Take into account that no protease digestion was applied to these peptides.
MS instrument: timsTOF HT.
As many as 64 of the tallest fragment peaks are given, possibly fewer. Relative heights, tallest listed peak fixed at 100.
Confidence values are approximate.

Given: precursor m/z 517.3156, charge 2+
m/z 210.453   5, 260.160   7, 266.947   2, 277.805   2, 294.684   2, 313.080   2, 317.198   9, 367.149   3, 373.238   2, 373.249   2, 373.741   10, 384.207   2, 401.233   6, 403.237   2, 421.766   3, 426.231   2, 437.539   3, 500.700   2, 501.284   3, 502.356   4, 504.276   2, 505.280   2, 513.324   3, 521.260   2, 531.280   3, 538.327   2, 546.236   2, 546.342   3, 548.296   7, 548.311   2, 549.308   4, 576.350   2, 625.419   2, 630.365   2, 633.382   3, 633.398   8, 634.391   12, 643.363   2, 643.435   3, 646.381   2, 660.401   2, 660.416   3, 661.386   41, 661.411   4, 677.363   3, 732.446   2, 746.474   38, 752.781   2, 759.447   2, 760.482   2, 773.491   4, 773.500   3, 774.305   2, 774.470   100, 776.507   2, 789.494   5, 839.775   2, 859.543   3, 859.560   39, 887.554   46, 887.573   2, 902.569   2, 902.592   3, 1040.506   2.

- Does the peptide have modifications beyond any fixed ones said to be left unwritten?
  No, none to report.

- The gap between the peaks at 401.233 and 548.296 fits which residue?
  The distance between the peaks is 147.063, which fits the residue mass of phenylalanine (F), 147.068.

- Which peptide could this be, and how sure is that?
  MIRFILIQ 0.99

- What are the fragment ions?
  y2	260.160
y3	373.249
y5	633.398
y6	789.494
y7	902.592
b3	401.233
b4	548.296
b5	661.386
b6	774.470
b7	887.554
b3-NH3	384.207
b4-NH3	531.280
a3	373.238
a6	746.474
a7	859.560

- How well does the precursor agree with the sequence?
  Calculated m/z: 517.3150; error: +1.2 ppm.

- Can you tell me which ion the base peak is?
  Assignment for m/z 774.470: b6, i.e. the first 6 residues (MIRFIL), charge 1+.

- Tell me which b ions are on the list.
  b3, b4, b5, b6 and b7.

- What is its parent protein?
  AP-2 complex subunit sigma (Ap2s1, P62743), residues 1 to 8.